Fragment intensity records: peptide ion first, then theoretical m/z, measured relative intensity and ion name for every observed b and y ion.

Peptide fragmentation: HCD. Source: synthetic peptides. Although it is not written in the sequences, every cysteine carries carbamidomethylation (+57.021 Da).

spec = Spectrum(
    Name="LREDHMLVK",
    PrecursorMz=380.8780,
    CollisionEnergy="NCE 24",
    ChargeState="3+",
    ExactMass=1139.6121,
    x=[147.1128,246.1812,314.1860,326.1641,359.2653,371.6995,391.6843,399.2350,448.2263,490.3058,497.7606,514.2620,651.3209,782.3614,895.4454],
    rel=[3713,1714,1143,7427,2285,857,10000,571,7715,3713,2285,3428,5713,1714,857],
    ann=["y1","y2","y5^2","b5^2","y3","y6^2","b6^2","b3","b7^2","y4","b8^2","b4","b5","b6","b7"]
)

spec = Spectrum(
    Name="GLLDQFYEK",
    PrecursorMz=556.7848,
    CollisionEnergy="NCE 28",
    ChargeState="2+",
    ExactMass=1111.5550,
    x=[147.1128,171.1128,276.1554,284.1969,399.2238,439.2187,471.7320,528.2740,586.2871,714.3457,829.3727,942.4567],
    rel=[900,2900,800,700,200,1500,1801,200,1700,2800,10000,9800],
    ann=["y1","b2","y2","b3","b4","y3","y7^2","y8^2","y4","y5","y6","y7"]
)

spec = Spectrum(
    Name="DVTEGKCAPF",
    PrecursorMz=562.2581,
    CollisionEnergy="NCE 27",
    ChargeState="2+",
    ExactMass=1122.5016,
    x=[166.0863,215.1026,263.1390,316.1503,334.1761,395.6736,404.6866,445.1929,455.2104,479.7186,494.2068,502.2144,622.3018,679.3232,790.3400,808.3658,861.3771,909.4135],
    rel=[2600,3401,10000,1400,400,300,300,400,3000,400,200,200,400,5498,1300,2500,4900,5400],
    ann=["y1","b2","y2","b3","y3","b7^2","y7^2","b4","y8^2","b9^2","y4","b5","y5","y6","b7","y7","b8","y8"]
)

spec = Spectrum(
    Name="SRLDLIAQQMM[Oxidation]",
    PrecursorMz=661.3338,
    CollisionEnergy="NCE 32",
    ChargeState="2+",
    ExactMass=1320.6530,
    x=[166.0532,244.1404,297.0937,357.2245,385.2320,425.1523,449.2613,472.2514,513.2905,553.2109,585.3355,624.2480,698.4196,769.4567,897.5153,1025.5739,1156.6143],
    rel=[10000,300,5698,300,700,1200,500,2500,500,400,3899,600,7598,5000,5000,5898,2200],
    ann=["y1","b2","y2","b3","b7^2","y3","b8^2","b4","b9^2","y4","b5","y5","b6","b7","b8","b9","b10"]
)

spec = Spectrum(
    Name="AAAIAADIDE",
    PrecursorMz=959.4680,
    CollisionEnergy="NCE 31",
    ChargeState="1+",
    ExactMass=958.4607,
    x=[143.0815,148.0604,214.1186,263.0874,327.2027,376.1714,398.2398,469.2769,491.1984,562.2355,584.3038,633.2726,697.3879,746.3567,812.4149],
    rel=[1500,200,8799,1801,10000,1000,6401,2000,300,300,6699,400,400,200,200],
    ann=["b2","y1","b3","y2","b4","y3","b5","b6","y4","y5","b7","y6","b8","y7","b9"]
)

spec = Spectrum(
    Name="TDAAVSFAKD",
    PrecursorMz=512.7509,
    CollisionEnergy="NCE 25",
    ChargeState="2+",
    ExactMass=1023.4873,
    x=[134.0448,217.0819,262.1397,288.1190,333.1768,333.6765,359.1561,404.7136,458.2245,480.2453,545.2566,567.2773,666.3457,692.3250,737.3828,763.3621,808.4199,923.4469],
    rel=[300,10000,1600,6099,1200,200,4399,400,2000,1400,300,8198,6602,100,4900,300,8501,1300],
    ann=["y1","b2","y2","b3","y3","y6^2","b4","y8^2","b5","y4","b6","y5","y6","b7","y7","b8","y8","y9"]
)

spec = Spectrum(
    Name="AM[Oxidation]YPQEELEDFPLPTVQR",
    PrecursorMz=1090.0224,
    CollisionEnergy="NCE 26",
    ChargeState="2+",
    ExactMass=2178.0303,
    x=[175.1190,219.0798,303.1775,382.1431,402.2459,503.2936,600.3464,607.2545,713.4304,736.2971,810.4832,865.3397,899.4545,957.5516,978.4237,980.9862,1072.5786,1107.4663,1201.6212,1222.4933,1314.7052,1369.5616,1443.7478,1572.7904,1579.6985,1797.9017],
    rel=[900,1500,1500,1600,1000,200,9702,400,600,800,7402,1100,10000,3000,1300,6299,2200,1000,2200,900,1400,2400,1000,500,1200,500],
    ann=["y1","b2","y2","b3","y3","y4","y5","b5","y6","b6","y7","b7","y15^2","y8","b8","y16^2","y9","b9","y10","b10","y11","b11","y12","y13","b13","y15"]
)

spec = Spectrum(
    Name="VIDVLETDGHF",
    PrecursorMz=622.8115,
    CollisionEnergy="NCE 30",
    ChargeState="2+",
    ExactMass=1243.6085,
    x=[213.1598,303.1452,328.1867,360.1666,427.2551,459.2218,475.1936,576.2413,705.2839,818.3679,917.4363,1032.4633,1145.5474],
    rel=[4600,1801,8599,1801,2100,300,1100,3000,3799,5200,2100,10000,900],
    ann=["b2","y2","b3","y3","b4","y8^2","y4","y5","y6","y7","y8","y9","y10"]
)

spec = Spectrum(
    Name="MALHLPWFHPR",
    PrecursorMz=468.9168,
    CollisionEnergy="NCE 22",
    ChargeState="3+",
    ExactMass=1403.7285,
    x=[175.1190,203.0849,205.1190,272.1717,278.6532,283.6596,316.1689,332.1860,371.6928,409.2306,420.2192,425.2256,453.2278,476.7612,498.7598,545.2907,556.2991,566.3119,567.2893,601.8327,637.3513,663.3647,742.3784,839.4311,849.4440,952.5152,996.5124],
    rel=[537,4837,2150,4622,1505,215,1290,323,645,6556,7202,6667,2795,5911,645,8278,3979,3333,2688,7312,10000,537,1182,6987,1828,968,1075],
    ann=["y1","b2","y3^2","y2","y4^2","b5^2","b3","b6^2","y5^2","y3","y6^2","b7^2","b4","y7^2","b8^2","y8^2","y4","b5","b9^2","y9^2","y10^2","b6","y5","y6","b7","y7","b8"]
)

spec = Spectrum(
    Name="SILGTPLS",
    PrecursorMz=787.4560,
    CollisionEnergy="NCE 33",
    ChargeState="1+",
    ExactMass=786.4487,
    x=[201.1234,219.1339,314.2074,316.1867,371.2289,417.2344,472.2766,569.3293],
    rel=[2600,700,1000,10000,800,700,700,900],
    ann=["b2","y2","b3","y3","b4","y4","b5","b6"]
)

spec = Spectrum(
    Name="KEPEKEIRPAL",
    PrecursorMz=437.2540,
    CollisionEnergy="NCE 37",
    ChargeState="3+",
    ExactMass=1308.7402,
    x=[132.1019,203.1390,258.1448,300.1918,355.1976,413.7609,456.2929,478.2822,484.2402,526.8086,569.3770,612.3351,698.4196,826.5145,955.5571],
    rel=[1714,286,1428,2571,2000,857,4428,286,2143,1571,10000,143,8138,2999,1857],
    ann=["y1","y2","b2","y3","b3","y7^2","y4","y8^2","b4","y9^2","y5","b5","y6","y7","y8"]
)

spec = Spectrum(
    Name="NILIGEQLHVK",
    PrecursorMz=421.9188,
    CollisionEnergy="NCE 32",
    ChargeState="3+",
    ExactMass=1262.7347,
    x=[147.1128,192.1237,228.1343,246.1812,312.6950,341.2183,377.2163,383.2401,405.7271,462.2691,496.3242,518.8111,624.3828,753.4254,810.4468,923.5309],
    rel=[2200,200,3201,1700,200,1100,200,4099,2700,1899,1801,200,1600,800,10000,1000],
    ann=["y1","y3^2","b2","y2","y5^2","b3","y6^2","y3","y7^2","y8^2","y4","y9^2","y5","y6","y7","y8"]
)

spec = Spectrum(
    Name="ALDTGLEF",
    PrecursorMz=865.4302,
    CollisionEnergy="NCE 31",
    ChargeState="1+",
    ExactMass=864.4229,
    x=[166.0863,185.1284,295.1288,300.1554,401.2031,408.2129,458.2245,566.2820,571.3086,700.3512],
    rel=[300,2700,1200,5200,4399,400,10000,800,4199,900],
    ann=["y1","b2","y2","b3","b4","y3","b5","y5","b6","b7"]
)